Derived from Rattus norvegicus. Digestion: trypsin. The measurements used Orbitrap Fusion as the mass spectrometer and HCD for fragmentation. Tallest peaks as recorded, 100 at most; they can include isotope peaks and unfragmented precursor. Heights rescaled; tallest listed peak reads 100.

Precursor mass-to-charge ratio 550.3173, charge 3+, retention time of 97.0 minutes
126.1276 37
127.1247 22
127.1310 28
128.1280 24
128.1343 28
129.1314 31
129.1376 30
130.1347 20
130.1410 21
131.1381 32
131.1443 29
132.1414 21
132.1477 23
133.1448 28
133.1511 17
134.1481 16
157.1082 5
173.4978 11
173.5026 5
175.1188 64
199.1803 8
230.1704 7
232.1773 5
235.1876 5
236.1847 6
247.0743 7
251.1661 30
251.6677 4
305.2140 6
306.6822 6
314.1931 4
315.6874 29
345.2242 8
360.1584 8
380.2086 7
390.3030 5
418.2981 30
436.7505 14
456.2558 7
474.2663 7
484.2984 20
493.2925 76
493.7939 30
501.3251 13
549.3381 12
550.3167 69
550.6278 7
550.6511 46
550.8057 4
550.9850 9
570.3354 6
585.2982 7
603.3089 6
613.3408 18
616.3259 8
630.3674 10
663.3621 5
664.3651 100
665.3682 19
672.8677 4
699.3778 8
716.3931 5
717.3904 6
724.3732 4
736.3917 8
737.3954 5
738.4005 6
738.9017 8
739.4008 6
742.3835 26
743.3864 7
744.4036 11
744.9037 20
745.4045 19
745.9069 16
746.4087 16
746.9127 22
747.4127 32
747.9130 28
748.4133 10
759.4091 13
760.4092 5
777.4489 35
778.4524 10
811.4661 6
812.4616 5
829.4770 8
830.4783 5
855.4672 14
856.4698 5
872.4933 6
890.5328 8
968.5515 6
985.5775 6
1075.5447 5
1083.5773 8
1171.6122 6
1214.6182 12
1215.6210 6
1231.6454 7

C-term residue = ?
Residue: arginine (R).

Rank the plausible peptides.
{"[TMTpro]-LMDLLEEGLRR": "99%"}

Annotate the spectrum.
175.1188 y1 | 501.3251 y4 | 251.1661 y4 2+ | 630.3674 y5 | 315.6874 y5 2+ | 759.4091 y6 | 380.2086 y6 2+ | 872.4933 y7 | 436.7505 y7 2+ | 985.5775 y8 | 493.2925 y8 2+ | 1231.6454 y10 | 616.3259 y10 2+ | 418.2981 b1 | 664.3651 b3 | 777.4489 b4 | 890.5328 b5 | 157.1082 y1-H2O | 314.1931 y2-NH3 | 484.2984 y4-NH3 | 613.3408 y5-NH3 | 306.6822 y5-H2O 2+ | 742.3835 y6-NH3 | 855.4672 y7-NH3 | 968.5515 y8-NH3 | 1083.5773 y9-NH3 | 1214.6182 y10-NH3 | 390.3030 a1 | 550.3167 precursor 3+ | 247.0743 MD internal | 360.1584 MDL internal | 456.2558 EGLR internal | 305.2140 whole tag | 126.1276 reporter ion | 127.1247 reporter ion | 127.1310 reporter ion | 128.1280 reporter ion | 128.1343 reporter ion | 129.1314 reporter ion | 129.1376 reporter ion | 130.1347 reporter ion | 130.1410 reporter ion | 131.1381 reporter ion | 131.1443 reporter ion | 132.1414 reporter ion | 132.1477 reporter ion | 133.1448 reporter ion | 133.1511 reporter ion | 134.1481 reporter ion | 251.6677 y4 2+ iso1 | 493.7939 y8 2+ iso1 | 550.6511 precursor 3+ iso1 | 550.9850 precursor 3+ iso2 | 665.3682 b3 iso1 | 743.3864 y6-NH3 iso1 | 760.4092 y6 iso1 | 778.4524 b4 iso1 | 856.4698 y7-NH3 iso1 | 1215.6210 y10-NH3 iso1

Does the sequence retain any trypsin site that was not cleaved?
Yes, 1; the enzyme did not cut after R10.

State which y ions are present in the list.
y1, y4, y5, y6, y7, y8 and y10.